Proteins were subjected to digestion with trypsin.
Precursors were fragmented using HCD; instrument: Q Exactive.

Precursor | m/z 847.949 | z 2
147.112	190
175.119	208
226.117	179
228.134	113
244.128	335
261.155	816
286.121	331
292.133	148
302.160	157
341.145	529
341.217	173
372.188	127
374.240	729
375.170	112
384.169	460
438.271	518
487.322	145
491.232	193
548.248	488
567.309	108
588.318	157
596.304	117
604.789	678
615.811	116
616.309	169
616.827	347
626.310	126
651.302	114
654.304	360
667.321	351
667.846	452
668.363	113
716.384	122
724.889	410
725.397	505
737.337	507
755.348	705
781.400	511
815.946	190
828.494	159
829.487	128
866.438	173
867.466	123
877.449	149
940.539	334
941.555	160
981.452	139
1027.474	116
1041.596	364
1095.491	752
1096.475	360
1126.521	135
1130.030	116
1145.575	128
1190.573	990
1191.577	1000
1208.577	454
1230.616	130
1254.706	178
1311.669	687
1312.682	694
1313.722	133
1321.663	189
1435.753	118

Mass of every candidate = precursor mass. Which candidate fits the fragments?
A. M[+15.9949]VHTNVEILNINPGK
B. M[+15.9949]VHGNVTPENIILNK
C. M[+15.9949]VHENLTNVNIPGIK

Choice B (M[+15.9949]VHGNVTPENIILNK).

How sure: confident
Identified fragments:
ion	m/z
y1	147.112
internal-NI	228.134
y2-NH3	244.128
y2	261.155
internal-PEN	341.145
internal-NII	341.217
internal-GNVT	372.188
y3	374.240
b3	384.169
y4	487.322
b9^2	491.232
b10^2	548.248
b11^2	604.789
a6	626.310
b6	654.304
y13-NH3^2	716.384
y13^2	724.889
y13^2+i	725.397
b7-H2O	737.337
b7	755.348
prec-CH4SO^2	815.946
y8	940.539
b9	981.452
y9	1041.596
b10	1095.491
b11-H2O	1190.573
b11-H2O+i	1191.577
b11	1208.577
y11	1254.706
b12	1321.663